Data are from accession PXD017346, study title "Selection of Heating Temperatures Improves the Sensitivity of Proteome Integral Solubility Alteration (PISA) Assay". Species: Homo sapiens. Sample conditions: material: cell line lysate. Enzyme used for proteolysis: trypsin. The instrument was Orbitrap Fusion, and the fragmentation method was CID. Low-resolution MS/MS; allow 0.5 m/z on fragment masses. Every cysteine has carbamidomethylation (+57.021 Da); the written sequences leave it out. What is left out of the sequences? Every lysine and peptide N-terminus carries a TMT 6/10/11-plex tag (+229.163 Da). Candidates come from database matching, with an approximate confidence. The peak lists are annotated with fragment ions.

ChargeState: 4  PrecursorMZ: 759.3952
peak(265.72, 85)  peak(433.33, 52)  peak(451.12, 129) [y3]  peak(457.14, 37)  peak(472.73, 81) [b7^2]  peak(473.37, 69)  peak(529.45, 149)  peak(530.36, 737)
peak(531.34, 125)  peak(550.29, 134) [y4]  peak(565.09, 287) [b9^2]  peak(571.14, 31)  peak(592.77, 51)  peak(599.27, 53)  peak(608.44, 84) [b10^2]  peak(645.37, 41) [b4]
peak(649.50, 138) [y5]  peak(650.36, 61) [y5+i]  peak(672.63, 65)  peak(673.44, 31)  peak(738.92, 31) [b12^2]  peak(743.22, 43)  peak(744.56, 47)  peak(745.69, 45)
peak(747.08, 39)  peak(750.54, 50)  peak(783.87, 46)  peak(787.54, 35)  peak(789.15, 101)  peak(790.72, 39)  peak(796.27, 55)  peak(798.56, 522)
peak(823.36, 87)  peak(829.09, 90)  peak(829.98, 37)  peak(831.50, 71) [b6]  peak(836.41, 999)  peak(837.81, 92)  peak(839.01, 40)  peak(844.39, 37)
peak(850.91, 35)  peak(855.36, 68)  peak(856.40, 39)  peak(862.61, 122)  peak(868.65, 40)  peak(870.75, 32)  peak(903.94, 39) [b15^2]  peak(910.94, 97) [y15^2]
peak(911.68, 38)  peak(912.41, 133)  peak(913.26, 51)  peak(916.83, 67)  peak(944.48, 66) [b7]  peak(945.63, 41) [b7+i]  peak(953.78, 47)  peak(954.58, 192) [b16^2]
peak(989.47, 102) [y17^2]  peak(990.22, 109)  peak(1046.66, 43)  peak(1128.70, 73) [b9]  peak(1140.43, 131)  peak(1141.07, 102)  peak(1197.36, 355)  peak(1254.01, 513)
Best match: QTSVADLLASFNDQSTSDYLVVYLR [0.90]
PTMs: only the fixed ones
Formula: C132[13C]4H213N32[15N]O45
Monoisotopic mass: 3033.5498 Da
Bond coverage: 12 of 24
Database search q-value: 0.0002
Protein match: Ubiquitin thioesterase OTUB1 (OTUB1, Q96FW1)
Location: 152-176
Species: Homo sapiens
Observed mass: 3033.552 Da